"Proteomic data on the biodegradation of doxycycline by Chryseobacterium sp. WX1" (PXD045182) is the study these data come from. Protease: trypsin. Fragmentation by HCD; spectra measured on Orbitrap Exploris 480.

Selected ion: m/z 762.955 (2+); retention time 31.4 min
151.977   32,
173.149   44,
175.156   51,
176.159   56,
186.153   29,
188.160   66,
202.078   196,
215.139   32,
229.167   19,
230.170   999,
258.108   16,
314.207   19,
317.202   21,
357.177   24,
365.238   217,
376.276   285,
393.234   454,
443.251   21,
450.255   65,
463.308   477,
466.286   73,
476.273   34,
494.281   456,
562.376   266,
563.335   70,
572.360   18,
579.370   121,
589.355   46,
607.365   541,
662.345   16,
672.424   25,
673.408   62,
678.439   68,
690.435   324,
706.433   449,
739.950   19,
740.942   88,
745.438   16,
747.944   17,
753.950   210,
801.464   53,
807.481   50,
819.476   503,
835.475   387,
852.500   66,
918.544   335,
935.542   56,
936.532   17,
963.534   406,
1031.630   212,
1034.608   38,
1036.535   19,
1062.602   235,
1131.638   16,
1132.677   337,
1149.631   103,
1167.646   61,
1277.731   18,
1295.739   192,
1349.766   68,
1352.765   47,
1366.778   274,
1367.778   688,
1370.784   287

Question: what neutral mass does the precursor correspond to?
That works out to 1523.895 Da: (m/z − 1.00728) × 2.

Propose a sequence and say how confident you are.
[+229.1629]-YTLVEQVSK[+229.1629] - 0.99

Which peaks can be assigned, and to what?
230.170 is intact tag, 607.365 is b3, 819.476 is y5, 463.308 is y2, 494.281 is b2, 393.234 is b1, 706.433 is b4, 963.534 is b6, 835.475 is b5, 1132.677 is y8, 918.544 is y6, 690.435 is y4, 376.276 is y1, 562.376 is y3, 1062.602 is b7, 365.238 is a1, 1031.630 is y7, 753.950 is prec-H2O++, 579.370 is a3, 1149.631 is b8, 466.286 is a2, 678.439 is a4, 673.408 is y4-NH3, 935.542 is a6, 801.464 is y5-H2O, 807.481 is a5, 589.355 is b3-H2O, 1034.608 is a7, 476.273 is b2-H2O, 215.139 is int(TL), 672.424 is y4-H2O, 357.177 is int(VEQ), 443.251 is int(TLVE), 314.207 is int(TLV), 258.108 is int(EQ)